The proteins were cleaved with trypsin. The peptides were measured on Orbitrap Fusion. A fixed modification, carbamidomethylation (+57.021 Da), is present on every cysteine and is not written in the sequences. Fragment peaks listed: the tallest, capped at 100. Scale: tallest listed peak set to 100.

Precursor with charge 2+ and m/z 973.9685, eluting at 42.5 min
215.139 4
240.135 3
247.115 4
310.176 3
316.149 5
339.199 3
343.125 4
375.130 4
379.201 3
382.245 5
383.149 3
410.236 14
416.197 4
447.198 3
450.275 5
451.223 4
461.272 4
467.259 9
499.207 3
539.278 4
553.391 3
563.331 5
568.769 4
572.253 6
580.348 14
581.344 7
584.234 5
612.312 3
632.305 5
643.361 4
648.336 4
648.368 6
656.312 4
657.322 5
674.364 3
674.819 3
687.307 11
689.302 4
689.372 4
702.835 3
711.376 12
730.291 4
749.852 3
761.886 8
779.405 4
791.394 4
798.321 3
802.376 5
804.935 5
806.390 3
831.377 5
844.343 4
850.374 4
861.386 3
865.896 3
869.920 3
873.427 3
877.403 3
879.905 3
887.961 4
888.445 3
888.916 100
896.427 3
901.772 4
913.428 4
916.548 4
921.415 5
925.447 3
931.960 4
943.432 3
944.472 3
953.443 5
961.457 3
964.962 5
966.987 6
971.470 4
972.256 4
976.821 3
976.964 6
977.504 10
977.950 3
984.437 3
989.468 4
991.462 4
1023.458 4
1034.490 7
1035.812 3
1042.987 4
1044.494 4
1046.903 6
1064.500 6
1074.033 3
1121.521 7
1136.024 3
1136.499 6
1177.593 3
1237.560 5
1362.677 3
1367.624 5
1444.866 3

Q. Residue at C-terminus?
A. Arginine, i.e. R.

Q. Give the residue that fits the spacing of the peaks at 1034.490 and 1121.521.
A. The spacing comes out at 87.031. That corresponds to serine (S), residue mass 87.032.

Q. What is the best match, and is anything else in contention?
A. GLPAAGLMN[+0.9840]SLAYFDSYR
How sure: 0.95

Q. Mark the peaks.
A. y16^2 at 888.916; b7 at 580.348; b5 at 410.236; b8 at 711.376; y5 at 687.307; b6 at 467.259; y8 at 1034.490; y9 at 1121.521; y7 at 921.415; prec-H2O^2 at 964.962; internal N[+0.9840]SL at 316.149; y15-H2O^2 at 831.377; a5 at 382.245; y6 at 850.374; b10 at 913.428; internal PAA at 240.135; b10-NH3 at 896.427; y16-H2O^2 at 879.905; b4 at 339.199

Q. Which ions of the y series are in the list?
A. y5, y6, y7, y8, y9 and y16.

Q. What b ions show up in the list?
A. b4, b5, b6, b7, b8 and b10.

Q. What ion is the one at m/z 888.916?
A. Ion y16^2 is the peak at m/z 888.916: the last 16 residues (PAAGLMNSLAYFDSYR), charge 2+.

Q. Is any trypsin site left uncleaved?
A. Missed cleavages: none.